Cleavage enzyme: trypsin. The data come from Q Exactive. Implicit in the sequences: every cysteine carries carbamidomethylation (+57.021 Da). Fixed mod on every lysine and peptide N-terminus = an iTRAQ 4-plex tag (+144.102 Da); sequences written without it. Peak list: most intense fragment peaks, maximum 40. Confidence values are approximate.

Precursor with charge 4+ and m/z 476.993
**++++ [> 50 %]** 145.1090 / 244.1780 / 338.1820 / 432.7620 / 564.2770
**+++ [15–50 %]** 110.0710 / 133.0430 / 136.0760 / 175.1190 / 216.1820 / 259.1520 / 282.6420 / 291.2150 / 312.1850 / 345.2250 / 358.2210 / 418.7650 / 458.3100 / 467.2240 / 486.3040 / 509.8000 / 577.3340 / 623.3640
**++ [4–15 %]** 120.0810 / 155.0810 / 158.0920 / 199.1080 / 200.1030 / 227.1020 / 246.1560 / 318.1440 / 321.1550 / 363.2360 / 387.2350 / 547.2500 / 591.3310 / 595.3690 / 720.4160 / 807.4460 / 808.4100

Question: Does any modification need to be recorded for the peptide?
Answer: No reportable modification.

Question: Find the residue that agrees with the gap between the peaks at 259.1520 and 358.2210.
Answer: Measured gap 99.0690 versus residue mass 99.0684: a match to valine (V).

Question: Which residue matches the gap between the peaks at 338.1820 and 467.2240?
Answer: Gap 129.0420: glutamate (E), residue mass 129.0426.

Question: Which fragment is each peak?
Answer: y1 +R 175.12, y2 +Y 338.18, y3 +E 467.22, y4 +P 564.28, y4^2 282.64, b1 +N 259.15, b2 +V 358.22, b5^2 +FSK 432.76, b7^2 +PG 509.80, b8^2 +Y 591.33, y1-NH3 158.09, y2-NH3 321.16, y4-NH3 547.25, internal-PG 155.08, internal-PE-CO 199.11, internal-PE 227.10, internal-PGY 318.14, immonium F 120.08, immonium C(cam) 133.04, immonium Y 136.08, cleaved tag 145.11

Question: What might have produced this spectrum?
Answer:
  NVFSKPGYCPEYR - 0.99

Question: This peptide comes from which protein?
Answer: WAP four-disulfide core domain protein 15B (Wfdc15b, Q9JHY4), residues 28 to 40.

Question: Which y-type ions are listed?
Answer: y1, y2, y3 and y4.

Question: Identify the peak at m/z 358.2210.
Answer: Peak m/z 358.2210 -> b2: the first 2 residues (NV), charge 1+.